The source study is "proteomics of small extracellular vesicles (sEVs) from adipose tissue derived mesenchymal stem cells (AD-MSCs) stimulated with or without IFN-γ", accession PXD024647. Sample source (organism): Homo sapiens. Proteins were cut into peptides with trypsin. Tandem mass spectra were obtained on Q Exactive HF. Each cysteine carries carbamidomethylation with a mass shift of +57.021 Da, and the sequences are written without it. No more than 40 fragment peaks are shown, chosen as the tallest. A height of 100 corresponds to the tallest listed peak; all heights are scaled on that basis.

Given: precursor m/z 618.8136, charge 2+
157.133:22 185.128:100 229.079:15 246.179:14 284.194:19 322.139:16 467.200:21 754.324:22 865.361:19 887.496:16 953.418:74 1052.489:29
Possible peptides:
#1 IAVAQYS[+27.9949]DDVK | 35%
Peak identities: {"y2 +VK": 246.179, "y6": 754.324, "y8 +AQ": 953.418, "y9 +V": 1052.489, "b2 +IA": 185.128, "b3 +V": 284.194, "y7-NH3": 865.361, "a2": 157.133}